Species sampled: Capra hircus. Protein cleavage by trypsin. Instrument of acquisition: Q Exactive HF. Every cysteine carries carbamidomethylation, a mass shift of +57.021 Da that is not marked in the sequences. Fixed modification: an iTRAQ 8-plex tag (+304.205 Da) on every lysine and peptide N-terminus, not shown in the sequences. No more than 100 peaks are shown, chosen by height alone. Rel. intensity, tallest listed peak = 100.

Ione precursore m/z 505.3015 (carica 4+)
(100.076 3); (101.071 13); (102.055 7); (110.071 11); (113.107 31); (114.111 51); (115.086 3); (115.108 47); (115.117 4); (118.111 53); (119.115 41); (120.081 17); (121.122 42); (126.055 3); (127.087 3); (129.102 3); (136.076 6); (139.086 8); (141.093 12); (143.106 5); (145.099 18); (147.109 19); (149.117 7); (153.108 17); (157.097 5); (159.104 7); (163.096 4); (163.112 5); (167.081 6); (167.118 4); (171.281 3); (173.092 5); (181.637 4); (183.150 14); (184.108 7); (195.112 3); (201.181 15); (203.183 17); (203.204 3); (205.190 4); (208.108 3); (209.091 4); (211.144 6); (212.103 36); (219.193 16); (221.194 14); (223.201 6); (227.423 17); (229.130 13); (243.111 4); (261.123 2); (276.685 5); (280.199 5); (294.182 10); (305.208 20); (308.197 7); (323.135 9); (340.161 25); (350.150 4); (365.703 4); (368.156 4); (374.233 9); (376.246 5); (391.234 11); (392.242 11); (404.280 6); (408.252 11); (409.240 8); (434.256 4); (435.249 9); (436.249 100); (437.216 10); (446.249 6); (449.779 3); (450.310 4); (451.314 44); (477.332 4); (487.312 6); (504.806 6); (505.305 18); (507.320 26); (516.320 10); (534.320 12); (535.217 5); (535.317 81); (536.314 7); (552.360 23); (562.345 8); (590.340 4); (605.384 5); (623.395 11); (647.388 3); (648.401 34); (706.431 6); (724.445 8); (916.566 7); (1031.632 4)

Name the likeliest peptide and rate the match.
MVIPNQPPLTATK - 99%

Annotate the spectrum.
[(101.071, "Imm-Q"), (113.107, "tag reporter"), (114.111, "tag reporter"), (115.108, "tag reporter"), (115.117, "tag reporter"), (118.111, "tag reporter"), (119.115, "tag reporter"), (121.122, "tag reporter"), (276.685, "y2^2+"), (305.208, "intact tag"), (308.197, "int PPL"), (340.161, "int PNQ"), (408.252, "a1"), (409.240, "int PPLT"), (436.249, "b1"), (451.314, "y1"), (507.320, "a2"), (516.320, "y7^2+"), (535.317, "b2"), (552.360, "y2"), (605.384, "y3-H2O"), (623.395, "y3"), (648.401, "b3"), (706.431, "y4-H2O"), (724.445, "y4"), (916.566, "y6-H2O"), (1031.632, "y7")]

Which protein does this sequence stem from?
LIM zinc-binding domain-containing protein (A0A8C2NI90), residues 209 to 221 (other genes whose proteins hold it: 4).

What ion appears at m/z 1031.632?
m/z 1031.632 is assigned as y7, that is, the last 7 residues (PPLTATK), charge 1+.

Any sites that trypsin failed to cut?
It has none.